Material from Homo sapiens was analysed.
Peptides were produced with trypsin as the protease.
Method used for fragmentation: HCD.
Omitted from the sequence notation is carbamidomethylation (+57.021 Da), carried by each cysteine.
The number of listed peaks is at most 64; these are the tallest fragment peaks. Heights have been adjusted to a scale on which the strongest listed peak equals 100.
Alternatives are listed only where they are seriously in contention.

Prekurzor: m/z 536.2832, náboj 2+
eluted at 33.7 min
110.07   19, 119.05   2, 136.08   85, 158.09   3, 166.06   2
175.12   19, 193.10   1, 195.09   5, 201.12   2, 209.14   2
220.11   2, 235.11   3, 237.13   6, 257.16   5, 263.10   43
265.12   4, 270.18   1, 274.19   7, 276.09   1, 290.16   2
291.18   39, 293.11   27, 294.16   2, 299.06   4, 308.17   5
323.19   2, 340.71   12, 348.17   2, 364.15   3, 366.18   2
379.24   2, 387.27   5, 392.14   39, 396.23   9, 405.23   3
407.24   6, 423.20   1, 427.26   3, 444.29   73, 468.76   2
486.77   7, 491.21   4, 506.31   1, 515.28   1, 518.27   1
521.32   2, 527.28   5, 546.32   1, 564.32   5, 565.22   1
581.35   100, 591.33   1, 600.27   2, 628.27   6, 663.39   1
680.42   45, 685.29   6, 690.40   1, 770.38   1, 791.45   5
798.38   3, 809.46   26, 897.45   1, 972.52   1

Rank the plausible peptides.
[Acetyl]-GYEVHGIVR, 0.99

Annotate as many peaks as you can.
[(581.35, "y5+"), (136.08, "Imm-Y"), (444.29, "y4+"), (680.42, "y6+"), (263.10, "b2+"), (392.14, "b3+"), (291.18, "y5++"), (293.11, "internal-YE"), (809.46, "y7+"), (175.12, "y1+"), (110.07, "Imm-H"), (340.71, "y6++"), (396.23, "y7-H2O++"), (274.19, "y2+"), (486.77, "y8++"), (685.29, "b6+"), (237.13, "internal-VH"), (628.27, "b5+"), (407.24, "internal-VHGI"), (564.32, "y5-NH3+"), (791.45, "y7-H2O+"), (387.27, "y3+"), (527.28, "parent-H2O++"), (257.16, "y2-NH3+"), (195.09, "internal-HG"), (308.17, "internal-HGI"), (491.21, "b4+"), (265.12, "internal-YE-CO"), (405.23, "y7++"), (798.38, "b7+"), (364.15, "a3+"), (235.11, "a2+"), (158.09, "y1-NH3+"), (427.26, "y4-NH3+"), (366.18, "internal-EVH"), (209.14, "internal-VH-CO"), (348.17, "internal-EVH-H2O"), (294.16, "internal-VHG"), (600.27, "a5+"), (897.45, "b8+"), (770.38, "a7+"), (423.20, "internal-EVHG"), (663.39, "y6-NH3+"), (972.52, "y8+"), (270.18, "internal-GIV")]

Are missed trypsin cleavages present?
Count: 0.

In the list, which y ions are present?
y1, y2, y3, y4, y5, y6, y7 and y8.

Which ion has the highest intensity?
Ion y5+ is the peak at m/z 581.35: the last 5 residues (HGIVR), charge 1+.

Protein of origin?
GDP-mannose 4,6 dehydratase (GMDS, O60547), residues 47 to 55.